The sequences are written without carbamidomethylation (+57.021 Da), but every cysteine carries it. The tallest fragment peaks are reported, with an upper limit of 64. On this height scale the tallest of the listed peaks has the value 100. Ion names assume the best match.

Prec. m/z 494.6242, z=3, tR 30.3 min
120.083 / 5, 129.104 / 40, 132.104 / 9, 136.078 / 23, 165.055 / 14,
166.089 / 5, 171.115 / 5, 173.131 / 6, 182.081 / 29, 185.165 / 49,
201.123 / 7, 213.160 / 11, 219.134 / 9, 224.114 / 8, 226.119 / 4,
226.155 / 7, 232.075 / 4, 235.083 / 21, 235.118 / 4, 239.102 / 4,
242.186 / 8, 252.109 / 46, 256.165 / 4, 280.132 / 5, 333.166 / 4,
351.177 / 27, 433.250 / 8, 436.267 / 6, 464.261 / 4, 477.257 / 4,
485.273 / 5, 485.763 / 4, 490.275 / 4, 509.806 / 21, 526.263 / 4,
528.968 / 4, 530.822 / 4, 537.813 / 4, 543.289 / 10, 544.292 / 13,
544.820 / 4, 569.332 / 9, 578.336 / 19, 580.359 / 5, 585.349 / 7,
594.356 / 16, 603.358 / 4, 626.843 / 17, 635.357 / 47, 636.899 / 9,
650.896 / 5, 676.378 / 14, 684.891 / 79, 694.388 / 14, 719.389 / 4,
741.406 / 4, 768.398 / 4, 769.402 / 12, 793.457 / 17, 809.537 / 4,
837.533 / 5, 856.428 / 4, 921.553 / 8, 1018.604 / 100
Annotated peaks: y1 (182.08) | y6 (694.39) | y7 (793.46) | y8 (921.55) | y9 (1018.60) | y9++ (509.81) | y10++ (578.34) | y11++ (635.36) | y12++ (684.89) | b2 (213.16) | b4 (464.26) | b11++ (594.36) | b12++ (650.90) | y6-H2O (676.38) | y10-H2O++ (569.33) | y11-NH3++ (626.84) | b5-NH3 (544.29) | b11-H2O++ (585.35) | a2 (185.17) | a4 (436.27) | internal SI (201.12) | internal NH-CO (224.11) | internal PK (226.16) | internal HP (235.12) | internal NH (252.11) | internal VNH (351.18) | internal NHPK (477.26) | Y immonium (136.08)
Best candidate: IVNHPKVGRVSIY
Probability: 0.99
PTMs: none | Precursor mass error: -0.4 ppm | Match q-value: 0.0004 | From protein: Double-stranded RNA-specific adenosine deaminase (ADAR, P55265) | Protein positions: 1100-1112 | Precursor neutral mass: 1480.851 Da | Order not shown by the fragments: G8-S11

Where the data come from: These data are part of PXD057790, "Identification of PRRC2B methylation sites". organism=Homo sapiens. Recorded for this sample: strain: HEK 293T; extract: chymotrypsin digest. Digestion: chymotrypsin. The measurements used Q Exactive as the mass spectrometer and HCD for fragmentation.